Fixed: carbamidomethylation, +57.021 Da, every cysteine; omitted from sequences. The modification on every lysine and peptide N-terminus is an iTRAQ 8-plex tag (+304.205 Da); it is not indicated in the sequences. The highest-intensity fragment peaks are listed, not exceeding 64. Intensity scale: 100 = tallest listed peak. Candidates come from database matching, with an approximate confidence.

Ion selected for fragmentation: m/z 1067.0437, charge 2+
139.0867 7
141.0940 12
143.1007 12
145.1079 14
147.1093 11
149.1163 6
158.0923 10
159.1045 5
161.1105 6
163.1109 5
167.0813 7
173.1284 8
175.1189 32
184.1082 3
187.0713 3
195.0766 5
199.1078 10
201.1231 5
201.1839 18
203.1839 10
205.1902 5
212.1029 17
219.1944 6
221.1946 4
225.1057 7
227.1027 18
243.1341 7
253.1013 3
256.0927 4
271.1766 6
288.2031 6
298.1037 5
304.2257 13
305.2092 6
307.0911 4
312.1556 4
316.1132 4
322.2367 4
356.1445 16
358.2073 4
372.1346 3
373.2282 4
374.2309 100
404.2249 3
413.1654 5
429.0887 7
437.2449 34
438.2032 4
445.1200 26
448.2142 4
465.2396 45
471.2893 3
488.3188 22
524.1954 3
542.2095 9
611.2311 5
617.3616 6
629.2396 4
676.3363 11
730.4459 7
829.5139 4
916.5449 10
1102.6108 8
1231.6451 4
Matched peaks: 175.1189 [y1+ +R], 288.2031 [y2+ +L], 488.3188 [y4+ +LS], 617.3616 [y5+ +E], 730.4459 [y6+ +L], 829.5139 [y7+ +V], 916.5449 [y8+ +S], 1102.6108 [y10+ +GE], 1231.6451 [y11+ +E], 465.2396 [b1+ +C], 676.3363 [b3+ +PN], 158.0923 [y1-NH3+], 271.1766 [y2-NH3+], 358.2073 [y3-NH3+], 471.2893 [y4-NH3+], 437.2449 [a1+], 298.1037 [internal-EEG-H2O], 316.1132 [internal-EEG], 356.1445 [internal-PEE], 413.1654 [internal-PEEG], 438.2032 [internal-PNPE], 542.2095 [internal-PEEGE], 629.2396 [internal-PEEGES], 305.2092 [tag ion]
Putative IDs:
* CPNPEEGESVLELSLR (confidence 99%)
Elemental formula: C83[13C]7H149N24[15N]O32S | Intensity explained: 40% | Bond coverage: 11 of 15 | Order not fixed by the main ion series: P2-N3, P4-E5, G7-E8, L13-S14

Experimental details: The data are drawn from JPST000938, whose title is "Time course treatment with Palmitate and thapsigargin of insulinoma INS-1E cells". Species of origin: Rattus rattus. Enzyme: trypsin. The mass spectrometer used was LTQ Orbitrap Velos, with HCD as the fragmentation method.